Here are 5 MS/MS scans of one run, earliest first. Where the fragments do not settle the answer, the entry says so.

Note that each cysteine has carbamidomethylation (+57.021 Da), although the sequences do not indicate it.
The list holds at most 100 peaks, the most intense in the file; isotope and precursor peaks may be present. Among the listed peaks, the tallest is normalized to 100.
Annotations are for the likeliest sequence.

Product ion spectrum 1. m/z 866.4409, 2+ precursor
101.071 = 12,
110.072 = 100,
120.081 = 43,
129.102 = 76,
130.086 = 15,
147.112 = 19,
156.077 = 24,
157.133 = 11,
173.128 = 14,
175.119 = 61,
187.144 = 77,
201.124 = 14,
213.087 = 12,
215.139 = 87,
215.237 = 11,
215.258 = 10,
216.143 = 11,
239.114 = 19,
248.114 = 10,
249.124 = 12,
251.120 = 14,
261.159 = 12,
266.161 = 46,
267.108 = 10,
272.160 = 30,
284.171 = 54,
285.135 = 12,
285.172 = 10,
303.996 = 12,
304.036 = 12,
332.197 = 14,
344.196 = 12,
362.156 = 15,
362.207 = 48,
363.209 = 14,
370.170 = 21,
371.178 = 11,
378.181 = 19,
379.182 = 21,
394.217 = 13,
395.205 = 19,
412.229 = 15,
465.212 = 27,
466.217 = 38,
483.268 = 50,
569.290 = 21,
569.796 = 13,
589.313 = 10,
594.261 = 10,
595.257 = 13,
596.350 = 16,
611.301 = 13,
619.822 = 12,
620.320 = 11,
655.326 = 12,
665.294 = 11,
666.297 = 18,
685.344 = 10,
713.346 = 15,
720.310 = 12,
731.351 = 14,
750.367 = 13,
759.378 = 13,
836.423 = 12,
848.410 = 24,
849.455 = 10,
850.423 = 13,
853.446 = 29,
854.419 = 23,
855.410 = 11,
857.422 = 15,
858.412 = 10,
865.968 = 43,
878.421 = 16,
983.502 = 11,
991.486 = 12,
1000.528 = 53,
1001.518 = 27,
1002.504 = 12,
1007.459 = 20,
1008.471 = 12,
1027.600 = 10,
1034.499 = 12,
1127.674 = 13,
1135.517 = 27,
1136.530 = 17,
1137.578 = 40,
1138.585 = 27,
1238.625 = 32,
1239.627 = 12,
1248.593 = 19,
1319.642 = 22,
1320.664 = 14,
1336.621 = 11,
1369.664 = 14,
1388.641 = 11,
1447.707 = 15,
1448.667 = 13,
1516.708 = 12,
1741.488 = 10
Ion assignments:
147.112	y1 +K
284.171	y2 +H
412.229	y3 +Q
483.268	y4 +A
596.350	y5 +I
853.446	y7 +EQ
1000.528	y8 +F
1137.578	y9 +H
569.290	y9(2+)
1238.625	y10 +T
619.822	y10(2+)
1369.664	y11 +M
685.344	y11(2+)
215.139	b2 +TL
362.207	b3 +F
731.351	b6 +MTH
878.421	b7 +F
1007.459	b8 +E
1135.517	b9 +Q
1248.593	b10 +I
1319.642	b11 +A
1447.707	b12 +Q
129.102	y1-H2O
130.086	y1-NH3
266.161	y2-H2O
394.217	y3-H2O
395.205	y3-NH3
836.423	y7-NH3
983.502	y8-NH3
611.301	y10-NH3(2+)
750.367	y12-NH3(2+)
344.196	b3-H2O
713.346	b6-H2O
187.144	a2
850.423	a7
857.422	parent-NH3(2+)
239.114	int TH
261.159	int LF
285.135	int HF
101.071	imm(Q)
110.072	imm(H)
120.081	imm(F)
216.143	b2 13C
285.172	y2 13C
363.209	b3 13C
569.796	y9(2+) 13C
620.320	y10(2+) 13C
1008.471	b8 13C
1136.530	b9 13C
1138.585	y9 13C
1239.627	y10 13C
Sequences that fit:
1. TLFMTHFEQIAQHK selected as M+1	0.99
Chemical formula: C79H119N21O21S
Residues the ladder does not order: T1-L2

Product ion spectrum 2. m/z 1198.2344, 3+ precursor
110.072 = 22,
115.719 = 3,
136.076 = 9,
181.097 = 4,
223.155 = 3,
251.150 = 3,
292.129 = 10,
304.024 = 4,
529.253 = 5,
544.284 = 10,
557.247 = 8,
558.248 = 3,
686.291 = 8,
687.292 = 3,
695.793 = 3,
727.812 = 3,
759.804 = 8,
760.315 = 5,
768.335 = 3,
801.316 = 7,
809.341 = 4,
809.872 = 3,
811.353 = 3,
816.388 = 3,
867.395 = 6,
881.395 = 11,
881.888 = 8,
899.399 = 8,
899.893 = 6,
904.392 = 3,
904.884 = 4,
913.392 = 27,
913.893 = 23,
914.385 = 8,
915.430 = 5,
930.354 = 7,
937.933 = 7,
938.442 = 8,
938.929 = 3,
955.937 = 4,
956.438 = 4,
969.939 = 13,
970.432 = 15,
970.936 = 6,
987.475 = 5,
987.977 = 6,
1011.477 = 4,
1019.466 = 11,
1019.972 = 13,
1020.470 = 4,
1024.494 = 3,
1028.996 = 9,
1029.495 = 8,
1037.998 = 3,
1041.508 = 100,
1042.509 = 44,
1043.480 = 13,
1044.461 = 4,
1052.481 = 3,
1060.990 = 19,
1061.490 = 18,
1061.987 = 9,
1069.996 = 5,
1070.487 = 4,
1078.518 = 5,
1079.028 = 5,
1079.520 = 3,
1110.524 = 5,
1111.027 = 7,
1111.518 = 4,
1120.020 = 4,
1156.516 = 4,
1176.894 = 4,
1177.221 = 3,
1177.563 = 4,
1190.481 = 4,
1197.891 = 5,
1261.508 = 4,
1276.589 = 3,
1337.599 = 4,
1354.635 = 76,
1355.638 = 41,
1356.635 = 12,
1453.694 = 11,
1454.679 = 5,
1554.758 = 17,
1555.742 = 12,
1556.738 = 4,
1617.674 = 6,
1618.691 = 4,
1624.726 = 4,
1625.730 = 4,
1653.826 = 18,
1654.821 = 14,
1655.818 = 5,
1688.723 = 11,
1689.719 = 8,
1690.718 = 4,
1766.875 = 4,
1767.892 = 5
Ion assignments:
544.284	y5
816.388	y8 +SGQ
1041.508	y10 +PQ
1156.516	y11 +D
1354.635	y13 +PT
1453.694	y14 +V
1554.758	y15 +T
1653.826	y16 +V
1766.875	y17 +I
292.129	b2 +YQ
557.247	b5 +AGH
686.291	b6 +E
801.316	b7 +D
930.354	b8 +E
1190.481	b10 +IM[+15.9949]
1261.508	b11 +A
759.804	b13(2+) +QE
1617.674	b14 +V
809.341	b14(2+)
1688.723	b15 +A
913.392	b16(2+) +H
969.939	b17(2+) +I
1019.466	b18(2+) +V
1069.996	b19(2+) +T
1024.494	y10-NH3
1337.599	y13-NH3
1624.726	b15-CH4SO
904.392	b16-H2O(2+)
1060.990	b19-H2O(2+)
1110.524	b20-H2O(2+)
529.253	a5
1197.891	parent(3+)
223.155	int HI-CO
251.150	int HI
110.072	imm(H)
136.076	imm(Y)
558.248	b5 13C
687.292	b6 13C
913.893	b16(2+) 13C
1019.972	b18(2+) 13C
1020.470	b18(2+) 13C2
1042.509	y10 13C
1061.490	b19-H2O(2+) 13C
1061.987	b19-H2O(2+) 13C2
1111.027	b20-H2O(2+) 13C
1355.638	y13 13C
1356.635	y13 13C2
1618.691	b14 13C
1625.730	b15-CH4SO 13C
1654.821	y16 13C
1655.818	y16 13C2
1689.719	b15 13C
1690.718	b15 13C2
1767.892	y17 13C
Sequences that fit:
1. YQAGHEDEIM[+15.9949]AQEVAHIVTVPTDPQSGQPSGQR selected as M+1	0.99
Chemical formula: C151H235N45O55S
Species: Helicobacter cinaedi
Residues the ladder does not order: Y1-Q2, A3-H5, I9-M10, Q12-E13, P21-T22, P24-Q25, S26-Q28, P29-R33

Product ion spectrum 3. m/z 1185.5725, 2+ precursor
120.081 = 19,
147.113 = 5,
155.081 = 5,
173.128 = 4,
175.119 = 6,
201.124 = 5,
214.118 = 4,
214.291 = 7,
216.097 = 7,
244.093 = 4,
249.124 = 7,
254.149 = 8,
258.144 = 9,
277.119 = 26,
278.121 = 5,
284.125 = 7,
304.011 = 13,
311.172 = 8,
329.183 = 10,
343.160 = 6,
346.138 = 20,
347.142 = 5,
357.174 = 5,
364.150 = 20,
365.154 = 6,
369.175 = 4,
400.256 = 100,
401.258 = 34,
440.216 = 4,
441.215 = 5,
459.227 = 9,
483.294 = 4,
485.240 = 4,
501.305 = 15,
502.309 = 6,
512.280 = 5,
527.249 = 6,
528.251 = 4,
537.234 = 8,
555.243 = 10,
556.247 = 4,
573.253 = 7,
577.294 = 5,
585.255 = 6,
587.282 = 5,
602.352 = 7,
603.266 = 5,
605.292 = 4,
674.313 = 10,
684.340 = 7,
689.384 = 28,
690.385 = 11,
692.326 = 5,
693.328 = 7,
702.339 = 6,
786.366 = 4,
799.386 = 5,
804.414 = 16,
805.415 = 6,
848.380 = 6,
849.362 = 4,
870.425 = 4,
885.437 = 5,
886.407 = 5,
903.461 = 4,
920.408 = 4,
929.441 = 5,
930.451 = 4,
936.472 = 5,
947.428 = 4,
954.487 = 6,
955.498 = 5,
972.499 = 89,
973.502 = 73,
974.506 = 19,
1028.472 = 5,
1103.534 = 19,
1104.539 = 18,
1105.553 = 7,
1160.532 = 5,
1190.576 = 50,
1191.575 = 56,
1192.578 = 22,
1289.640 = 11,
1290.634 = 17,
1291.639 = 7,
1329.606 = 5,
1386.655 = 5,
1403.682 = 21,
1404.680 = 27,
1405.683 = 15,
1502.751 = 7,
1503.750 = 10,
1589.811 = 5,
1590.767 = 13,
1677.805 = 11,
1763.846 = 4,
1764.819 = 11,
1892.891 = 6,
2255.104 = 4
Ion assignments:
147.113	y1 +K
400.256	y4 +PGV
501.305	y5 +T
602.352	y6 +T
689.384	y7 +S
804.414	y8 +D
972.499	y10 +PA
1103.534	y11 +M
1190.576	y12 +S
1289.640	y13 +V
1403.682	y14 +N
702.339	y14(2+)
1502.751	y15 +V
1763.846	y18 +SSS
277.119	b2 +FE
364.150	b3 +S
605.292	b6 +LGA
692.326	b7 +S
483.294	y5-H2O
954.487	y10-H2O
1386.655	y14-NH3
346.138	b3-H2O
459.227	b4-H2O
587.282	b6-H2O
674.313	b7-H2O
848.380	b9-H2O
249.124	a2
577.294	a6
155.081	int PG
173.128	int SL-CO
201.124	int SL
214.118	int VN
216.097	int GAS
254.149	int PGV
258.144	int SLG
284.125	int PAD
329.183	int SLGA
357.174	int TTPG
573.253	int PADSTT
120.081	imm(F)
278.121	b2 13C
347.142	b3-H2O 13C
365.154	b3 13C
401.258	y4 13C
502.309	y5 13C
690.385	y7 13C
693.328	b7 13C
805.415	y8 13C
955.498	y10-H2O 13C
973.502	y10 13C
974.506	y10 13C2
1104.539	y11 13C
1191.575	y12 13C
1192.578	y12 13C2
1290.634	y13 13C
1291.639	y13 13C2
1404.680	y14 13C
1405.683	y14 13C2
1503.750	y15 13C
Sequences that fit:
1. FESLGASSSVNVSMPADSTTPGVK selected as M+2	0.55
2. FESLGASSSVN[+0.9840]VSMPADSTTPGVK selected as M+1	0.45
Species: Helicobacter cinaedi

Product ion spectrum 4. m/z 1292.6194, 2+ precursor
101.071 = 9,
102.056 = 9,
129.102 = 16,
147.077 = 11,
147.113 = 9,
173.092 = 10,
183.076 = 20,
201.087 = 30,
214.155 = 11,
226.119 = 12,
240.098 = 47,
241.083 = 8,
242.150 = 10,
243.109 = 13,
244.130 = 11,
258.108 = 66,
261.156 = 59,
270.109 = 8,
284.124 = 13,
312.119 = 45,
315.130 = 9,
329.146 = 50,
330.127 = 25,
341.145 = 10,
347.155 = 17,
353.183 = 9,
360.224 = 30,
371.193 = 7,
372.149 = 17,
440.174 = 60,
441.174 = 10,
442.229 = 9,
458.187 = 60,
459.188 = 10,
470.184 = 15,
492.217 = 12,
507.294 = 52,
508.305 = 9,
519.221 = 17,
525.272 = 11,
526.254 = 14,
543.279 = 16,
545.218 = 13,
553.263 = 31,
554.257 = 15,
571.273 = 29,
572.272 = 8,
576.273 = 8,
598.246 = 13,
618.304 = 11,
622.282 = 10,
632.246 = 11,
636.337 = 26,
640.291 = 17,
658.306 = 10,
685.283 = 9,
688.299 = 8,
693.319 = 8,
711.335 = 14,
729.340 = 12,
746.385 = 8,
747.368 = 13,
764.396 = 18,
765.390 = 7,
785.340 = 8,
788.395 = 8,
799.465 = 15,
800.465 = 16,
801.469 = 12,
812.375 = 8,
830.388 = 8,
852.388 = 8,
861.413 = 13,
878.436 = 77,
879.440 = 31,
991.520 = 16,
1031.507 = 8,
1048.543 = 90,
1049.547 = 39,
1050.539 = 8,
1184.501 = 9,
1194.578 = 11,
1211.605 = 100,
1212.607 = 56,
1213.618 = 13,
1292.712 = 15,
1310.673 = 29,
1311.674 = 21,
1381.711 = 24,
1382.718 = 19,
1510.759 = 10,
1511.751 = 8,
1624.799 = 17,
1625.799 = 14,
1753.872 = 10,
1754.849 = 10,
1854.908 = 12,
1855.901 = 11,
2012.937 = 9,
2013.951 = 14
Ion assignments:
147.113	y1 +K
261.156	y2 +N
360.224	y3 +V
507.294	y4 +F
636.337	y5 +E
764.396	y6 +Q
878.436	y7 +N
991.520	y8 +I
1048.543	y9 +G
1211.605	y10 +Y
1310.673	y11 +V
1381.711	y12 +A
1510.759	y13 +E
1624.799	y14 +N
2012.937	y18
201.087	b2 +EA
330.127	b3 +E
458.187	b4 +Q
571.273	b5 +I
658.306	b6 +S
729.340	b7 +A
830.388	b8 +T
129.102	y1-H2O
244.130	y2-NH3
746.385	y6-H2O
747.368	y6-NH3
861.413	y7-NH3
1031.507	y9-NH3
1194.578	y10-NH3
183.076	b2-H2O
312.119	b3-H2O
440.174	b4-H2O
553.263	b5-H2O
640.291	b6-H2O
711.335	b7-H2O
812.375	b8-H2O
1184.501	b11-H2O
102.056	a1
173.092	a2
543.279	a5
214.155	int QI-CO
240.098	int EQ-H2O
242.150	int QI
243.109	int NQ
258.108	int EQ
315.130	int NEA
329.146	int AEQ
353.183	int EQI-H2O
371.193	int EQI
372.149	int NQE
442.229	int AEQI
519.221	int NQEF
101.071	imm(Q)
441.174	b4-H2O 13C
459.188	b4 13C
572.272	b5 13C
879.440	y7 13C
1049.547	y9 13C
1212.607	y10 13C
1213.618	y10 13C2
1311.674	y11 13C
1382.718	y12 13C
1511.751	y13 13C
1625.799	y14 13C
2013.951	y18 13C
Sequences that fit:
1. EAEQISATENEAVYGINQEFVNK selected as M+1	0.99
Chemical formula: C111H171N29O42
Species: Helicobacter cinaedi
Residues the ladder does not order: E1-A2

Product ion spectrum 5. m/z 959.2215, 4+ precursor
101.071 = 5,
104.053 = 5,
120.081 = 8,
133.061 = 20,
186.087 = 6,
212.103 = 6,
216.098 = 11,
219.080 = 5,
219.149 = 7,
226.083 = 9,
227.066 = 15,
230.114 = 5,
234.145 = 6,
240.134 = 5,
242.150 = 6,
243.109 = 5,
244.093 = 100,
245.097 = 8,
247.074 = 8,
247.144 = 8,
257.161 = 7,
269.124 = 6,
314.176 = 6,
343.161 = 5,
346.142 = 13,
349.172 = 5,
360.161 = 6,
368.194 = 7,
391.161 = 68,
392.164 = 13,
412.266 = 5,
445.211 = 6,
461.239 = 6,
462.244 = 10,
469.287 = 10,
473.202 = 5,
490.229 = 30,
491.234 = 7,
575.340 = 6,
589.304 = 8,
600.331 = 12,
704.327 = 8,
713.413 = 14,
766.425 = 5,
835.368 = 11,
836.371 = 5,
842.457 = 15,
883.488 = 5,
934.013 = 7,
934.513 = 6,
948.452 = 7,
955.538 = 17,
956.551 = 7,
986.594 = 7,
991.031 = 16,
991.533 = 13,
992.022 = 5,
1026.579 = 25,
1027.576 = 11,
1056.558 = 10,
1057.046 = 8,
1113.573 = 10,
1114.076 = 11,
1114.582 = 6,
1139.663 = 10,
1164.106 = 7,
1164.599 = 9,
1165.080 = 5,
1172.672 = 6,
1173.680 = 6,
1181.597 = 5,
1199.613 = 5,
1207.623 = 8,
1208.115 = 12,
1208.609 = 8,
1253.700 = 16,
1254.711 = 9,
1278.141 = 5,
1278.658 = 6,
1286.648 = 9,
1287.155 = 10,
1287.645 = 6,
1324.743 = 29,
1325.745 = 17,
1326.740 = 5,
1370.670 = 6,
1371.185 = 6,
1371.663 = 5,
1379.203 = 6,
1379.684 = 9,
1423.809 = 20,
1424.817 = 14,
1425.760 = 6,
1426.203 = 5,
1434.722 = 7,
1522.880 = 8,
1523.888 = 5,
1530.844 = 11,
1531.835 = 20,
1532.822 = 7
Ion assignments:
412.266	y3 +HKK
469.287	y4 +G
600.331	y5 +M
713.413	y6 +I
842.457	y7 +E
955.538	y8 +L
1026.579	y9 +A
1139.663	y10 +L
1253.700	y11 +N
1324.743	y12 +A
1423.809	y13 +V
1522.880	y14 +V
883.488	y16(2+) +NE
934.013	y17(2+) +T
991.031	y18(2+) +N
1056.558	y19(2+) +M
1113.573	y20(2+) +N
1164.106	y21(2+) +T
1207.623	y22(2+) +S
1286.648	y24(2+) +GT
1379.203	y27(2+) +GGA
244.093	b2 +DQ
391.161	b3 +F
490.229	b4 +V
589.304	b5 +V
704.327	b6 +D
835.368	b7 +M
948.452	b8 +I
1278.141	y24-NH3(2+)
1370.670	y27-NH3(2+)
226.083	b2-H2O
227.066	b2-NH3
473.202	b4-NH3
216.098	a2
186.087	int QG
212.103	int AGT-H2O
219.080	int DM-CO
219.149	int FV-CO
230.114	int AGT
242.150	int IQ
243.109	int QGG
247.074	int DM
247.144	int FV
343.161	int NEV
346.142	int VDM
360.161	int DMI
445.211	int VVDM
461.239	int FVVD
101.071	imm(Q)
104.053	imm(M)
120.081	imm(F)
245.097	b2 13C
392.164	b3 13C
491.234	b4 13C
836.371	b7 13C
934.513	y17(2+) 13C
991.533	y18(2+) 13C
1027.576	y9 13C
1114.076	y20(2+) 13C
1114.582	y20(2+) 13C2
1164.599	y21(2+) 13C
1208.115	y22(2+) 13C
1208.609	y22(2+) 13C2
1254.711	y11 13C
1287.155	y24(2+) 13C
1287.645	y24(2+) 13C2
1325.745	y12 13C
1326.740	y12 13C2
1424.817	y13 13C
1523.888	y14 13C
Sequences that fit:
1. DQFVVDMIQGGAGTSTNMNTNEVVANLALEIMGHKK selected as M+1	0.95
Chemical formula: C162H266N46O55S3
Species: Helicobacter cinaedi
Residues the ladder does not order: D1-Q2, G10-A12, G13-T14, N21-E22, H34-K36

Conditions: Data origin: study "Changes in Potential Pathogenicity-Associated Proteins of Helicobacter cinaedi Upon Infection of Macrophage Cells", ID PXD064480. The sample was sourced from Helicobacter cinaedi CCUG 18818 = ATCC BAA-847. Recorded for this sample: strain: ATCC BAA-847. enzyme=trypsin. Analysis was carried out on Q Exactive HF.